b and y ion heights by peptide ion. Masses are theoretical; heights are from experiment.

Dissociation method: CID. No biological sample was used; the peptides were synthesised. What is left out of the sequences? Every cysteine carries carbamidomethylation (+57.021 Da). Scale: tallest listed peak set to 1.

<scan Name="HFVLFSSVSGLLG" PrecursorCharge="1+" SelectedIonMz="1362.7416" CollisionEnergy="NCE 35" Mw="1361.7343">
<m_z>644.3555 731.3875 818.4196 917.4880 1004.5200 1061.5415 1174.6255 1287.7096</m_z>
<h>0.04 0.04 0.02 0.12 0.12 0.13 0.84 1.00</h>
<ann>"b5" "b6" "b7" "b8" "b9" "b10" "b11" "b12"</ann>
</scan>

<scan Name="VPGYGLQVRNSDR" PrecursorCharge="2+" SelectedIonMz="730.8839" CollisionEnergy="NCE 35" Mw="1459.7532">
<m_z>254.1499 290.1459 373.6988 377.1779 417.2133 437.7281 474.2347 485.7771 491.2209 494.2701 522.7809 542.7985 586.3146 587.3188 604.3126 632.8233 643.8280 647.3220 681.3497 715.3774 746.3904 814.4457 874.4490 970.5469 987.5330 1084.5898 1171.6218 1286.6488</m_z>
<h>0.01 0.03 0.02 0.03 0.02 0.02 0.05 0.05 0.10 0.02 0.03 0.01 0.03 0.06 0.09 0.45 0.07 0.02 0.38 0.09 0.01 0.06 0.01 0.11 0.03 0.02 0.03 1.00</h>
<ann>"b3" "y2" "y6²⁺" "y3" "b4" "y7²⁺" "b5" "b9²⁺" "y4" "y8²⁺" "y9²⁺" "b10²⁺" "b11²⁺" "b6" "y10²⁺" "y11²⁺" "b12²⁺" "y5" "y12²⁺" "b7" "y6" "b8" "y7" "b9" "y8" "b10" "b11" "b12"</ann>
</scan>

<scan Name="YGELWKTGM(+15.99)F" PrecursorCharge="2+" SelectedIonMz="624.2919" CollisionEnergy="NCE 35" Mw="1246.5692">
<m_z>221.0921 300.1465 313.1216 350.1347 370.1431 389.2001 393.1862 439.7240 449.7282 463.2187 468.2347 471.1908 514.2495 541.7524 542.7603 599.2858 649.2980 777.3930 785.3651 878.4407 898.4492 935.4622 1027.4917 1082.4976 1084.5132</m_z>
<h>0.16 0.07 0.06 0.31 0.04 0.07 0.02 0.02 0.03 0.32 0.04 0.16 0.15 0.50 1.00 0.59 0.25 0.18 0.84 0.06 0.24 0.05 0.05 0.08 0.04</h>
<ann>"b2" "y5²⁺" "y2" "b3" "y3" "b6²⁺" "y6²⁺" "b7²⁺" "y7²⁺" "b4" "b8²⁺" "y4" "y8²⁺" "b9²⁺" "y9²⁺" "y5" "b5" "b6" "y6" "b7" "y7" "b8" "y8" "b9" "y9"</ann>
</scan>

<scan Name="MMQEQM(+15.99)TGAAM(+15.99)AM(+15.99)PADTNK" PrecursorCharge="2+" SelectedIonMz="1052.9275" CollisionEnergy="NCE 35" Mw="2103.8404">
<m_z>362.2034 391.1468 477.2303 520.1894 548.2675 576.7548 645.3203 648.2480 655.7894 729.3071 792.3557 793.3364 795.2834 857.8577 863.3928 896.3311 921.8870 987.4072 1010.4282 1024.3896 1081.4652 1095.4268 1152.5023 1209.5238 1242.4622 1310.5715 1313.4993 1457.6069 1460.5347 1585.6655 1628.6245</m_z>
<h>0.07 0.11 0.18 0.07 0.07 0.11 1.00 0.11 0.11 0.11 0.43 0.54 0.14 0.18 0.25 0.18 0.18 0.29 0.54 0.18 0.29 0.14 0.07 0.04 0.11 0.25 0.07 0.14 0.64 0.07 0.18</h>
<ann>"y3" "b3" "y4" "b4" "y5" "y11²⁺" "y6" "b5" "y13²⁺" "y14²⁺" "y7" "y15²⁺" "b6" "y16²⁺" "y8" "b7" "y17²⁺" "y18²⁺" "y9" "b9" "y10" "b10" "y11" "y12" "b11" "y13" "b12" "y14" "b13" "y15" "b15"</ann>
</scan>

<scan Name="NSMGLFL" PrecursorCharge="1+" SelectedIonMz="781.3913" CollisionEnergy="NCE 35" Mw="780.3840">
<m_z>279.1703 333.1227 390.1442 392.2544 449.2758 503.2282 580.3163 650.2966 667.3484</m_z>
<h>0.05 0.03 0.05 0.05 0.13 0.68 0.34 1.00 0.10</h>
<ann>"y2" "b3" "b4" "y3" "y4" "b5" "y5" "b6" "y6"</ann>
</scan>

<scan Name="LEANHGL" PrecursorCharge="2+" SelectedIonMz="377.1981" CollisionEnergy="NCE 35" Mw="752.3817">
<m_z>189.1234 243.1339 311.6508 314.1711 320.6561 326.1823 440.2252 511.2623 565.2729 622.2944 640.3049</m_z>
<h>0.01 0.52 0.02 0.03 0.02 0.02 0.05 1.00 0.02 0.03 0.12</h>
<ann>"y2" "b2" "b6²⁺" "b3" "y6²⁺" "y3" "y4" "y5" "b5" "b6" "y6"</ann>
</scan>

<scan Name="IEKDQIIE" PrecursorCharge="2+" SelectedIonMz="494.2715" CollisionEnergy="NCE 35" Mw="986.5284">
<m_z>148.0604 243.1339 243.6316 261.1445 307.6609 364.2029 371.2289 373.2082 374.2286 420.7449 486.2558 614.3144 617.3141 727.3985 745.4091 840.4825 874.4517</m_z>
<h>0.20 0.31 0.05 0.46 0.02 0.14 0.04 0.01 0.04 0.71 0.38 0.09 0.07 1.00 0.85 0.89 0.16</h>
<ann>"y1" "b2" "b4²⁺" "y2" "b5²⁺" "b6²⁺" "b3" "y6²⁺" "y3" "b7²⁺" "b4" "b5" "y5" "b6" "y6" "b7" "y7"</ann>
</scan>

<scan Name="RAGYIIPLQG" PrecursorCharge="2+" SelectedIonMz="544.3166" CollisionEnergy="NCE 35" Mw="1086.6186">
<m_z>204.0979 386.2292 414.2347 442.7713 506.8005 527.3188 561.3143 674.3984 884.5353</m_z>
<h>0.04 0.04 0.64 0.05 0.53 0.06 0.06 1.00 0.13</h>
<ann>"y2" "b7²⁺" "y4" "b8²⁺" "b9²⁺" "y5" "b5" "b6" "b8"</ann>
</scan>